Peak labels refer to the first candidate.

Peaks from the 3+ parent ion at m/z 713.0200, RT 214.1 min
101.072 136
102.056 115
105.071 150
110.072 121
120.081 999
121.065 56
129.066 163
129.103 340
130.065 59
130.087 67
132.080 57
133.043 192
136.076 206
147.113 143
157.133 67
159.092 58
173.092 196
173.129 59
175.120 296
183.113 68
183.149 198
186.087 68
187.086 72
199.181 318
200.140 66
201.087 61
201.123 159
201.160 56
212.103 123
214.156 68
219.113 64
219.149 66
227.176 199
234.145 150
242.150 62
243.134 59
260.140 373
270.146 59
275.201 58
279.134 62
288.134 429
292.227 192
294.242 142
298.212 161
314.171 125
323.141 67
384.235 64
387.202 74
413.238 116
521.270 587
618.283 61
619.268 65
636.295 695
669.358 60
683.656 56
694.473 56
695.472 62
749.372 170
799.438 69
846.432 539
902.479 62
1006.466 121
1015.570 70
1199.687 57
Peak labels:
y1+ 175.120
y5+ 521.270
y6+ 636.295
y7+ 749.372
y8+ 846.432
y9+ 1006.466
b2+ 288.134
b3+ 387.202
b7+ 799.438
y6-H2O+ 618.283
y6-NH3+ 619.268
a2+ 260.140
internal AE-CO 173.092
internal AN 186.087
internal AE 201.087
internal FA 219.113
internal EL 243.134
internal AEL 314.171
internal VAEL 413.238
imm(E) 102.056
imm(F) 120.081
imm(C(cam)) 133.043
imm(W) 159.092
Peptide: TWVAELVFANC[Carbamidomethyl]PLN[Deamidated]GTSTR
Estimated confidence: very high, 99%
Modifications: carbamidomethylation on C11 and deamidation on N14 | Molecular formula: C94H145N25O30S | Mass error: +3.4 ppm | Measured neutral mass: 2136.038 Da | Order not fixed by the main ion series: T1-W2, A4-V7, F8-N10, G15-T18

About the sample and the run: Origin (species): Homo sapiens. The proteins underwent trypsin digestion. Precursor fragmentation: HCD.